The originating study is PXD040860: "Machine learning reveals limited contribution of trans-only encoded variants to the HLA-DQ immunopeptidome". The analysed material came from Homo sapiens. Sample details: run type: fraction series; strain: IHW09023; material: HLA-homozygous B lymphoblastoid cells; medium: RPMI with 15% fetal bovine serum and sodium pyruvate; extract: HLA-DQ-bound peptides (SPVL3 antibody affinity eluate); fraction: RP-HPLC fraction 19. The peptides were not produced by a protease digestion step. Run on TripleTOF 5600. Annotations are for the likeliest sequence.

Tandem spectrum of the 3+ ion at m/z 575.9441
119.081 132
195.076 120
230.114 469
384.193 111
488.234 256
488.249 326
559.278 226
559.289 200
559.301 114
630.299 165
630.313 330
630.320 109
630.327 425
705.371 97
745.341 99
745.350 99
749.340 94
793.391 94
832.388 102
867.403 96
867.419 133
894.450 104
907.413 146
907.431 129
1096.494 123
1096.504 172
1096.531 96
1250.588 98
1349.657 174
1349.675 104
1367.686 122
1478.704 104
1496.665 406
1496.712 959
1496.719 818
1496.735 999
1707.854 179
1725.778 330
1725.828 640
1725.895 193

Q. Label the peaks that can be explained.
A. [(488.25, "y4"), (559.28, "y5 +A"), (630.32, "y6 +A"), (745.35, "y7 +D"), (832.39, "y8 +S"), (1250.59, "y11 +RFD"), (1349.66, "y12 +V"), (1496.71, "y13 +F"), (230.11, "b2 +TQ"), (894.45, "b7"), (1096.50, "b9 +SD"), (384.19, "y3-NH3"), (1478.70, "y13-H2O"), (1725.83, "p")]

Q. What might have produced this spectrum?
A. TQFVRFDSDAASPRE
Probability correct: 0.99
Runners-up: none close

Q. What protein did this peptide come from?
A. HLA class I histocompatibility antigen, B alpha chain (HLA-B, P01889), residues 55 to 69.

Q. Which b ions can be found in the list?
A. b2, b7 and b9.